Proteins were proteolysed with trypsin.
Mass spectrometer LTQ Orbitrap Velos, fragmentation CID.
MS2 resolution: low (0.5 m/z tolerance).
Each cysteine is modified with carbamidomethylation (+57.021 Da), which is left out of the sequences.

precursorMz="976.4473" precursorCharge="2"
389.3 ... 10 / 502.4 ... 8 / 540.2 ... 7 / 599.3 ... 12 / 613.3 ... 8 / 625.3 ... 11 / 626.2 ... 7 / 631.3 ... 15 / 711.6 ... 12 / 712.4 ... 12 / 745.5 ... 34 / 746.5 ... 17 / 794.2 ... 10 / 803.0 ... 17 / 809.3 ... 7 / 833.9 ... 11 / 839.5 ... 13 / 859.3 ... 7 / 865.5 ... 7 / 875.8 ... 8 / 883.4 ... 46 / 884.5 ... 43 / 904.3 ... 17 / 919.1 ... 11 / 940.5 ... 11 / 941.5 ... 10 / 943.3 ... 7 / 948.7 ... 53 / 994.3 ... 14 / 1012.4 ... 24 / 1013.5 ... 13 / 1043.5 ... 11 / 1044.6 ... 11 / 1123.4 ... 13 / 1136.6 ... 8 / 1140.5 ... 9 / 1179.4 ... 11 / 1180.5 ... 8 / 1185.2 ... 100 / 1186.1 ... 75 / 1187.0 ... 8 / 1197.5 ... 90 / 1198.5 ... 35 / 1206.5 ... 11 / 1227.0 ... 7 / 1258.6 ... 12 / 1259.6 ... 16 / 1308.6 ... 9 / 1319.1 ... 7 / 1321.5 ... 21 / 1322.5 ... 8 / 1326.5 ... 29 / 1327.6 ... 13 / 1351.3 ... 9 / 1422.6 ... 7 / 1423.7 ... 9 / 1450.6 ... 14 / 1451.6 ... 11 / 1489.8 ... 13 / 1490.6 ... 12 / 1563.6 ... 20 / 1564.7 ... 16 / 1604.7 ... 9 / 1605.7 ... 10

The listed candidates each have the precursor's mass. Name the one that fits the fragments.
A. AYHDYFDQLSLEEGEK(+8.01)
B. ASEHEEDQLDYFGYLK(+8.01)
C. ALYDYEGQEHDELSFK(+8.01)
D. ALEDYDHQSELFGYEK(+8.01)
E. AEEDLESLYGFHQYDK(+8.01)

The answer is C.

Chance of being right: 99%
Fragment matches: {"y(3)": 389.3, "y(4)": 502.4, "y(10)(2+)": 599.3, "y(5)-H2O": 613.3, "b(5)": 626.2, "y(5)": 631.3, "y(12)(2+)": 745.5, "y(13)(2+)": 803.0, "y(7)": 883.4, "y(8)": 1012.4, "y(8) M+1": 1013.5, "y(9)-NH3": 1123.4, "y(9)": 1140.5, "y(10)": 1197.5, "y(10) M+1": 1198.5, "b(10)": 1206.5, "b(11)": 1321.5, "b(11) M+1": 1322.5, "y(11)": 1326.5, "y(11) M+1": 1327.6, "a(12)": 1422.6, "b(12)": 1450.6, "b(12) M+1": 1451.6, "b(13)": 1563.6, "b(13) M+1": 1564.7, "y(13)": 1604.7, "y(13) M+1": 1605.7}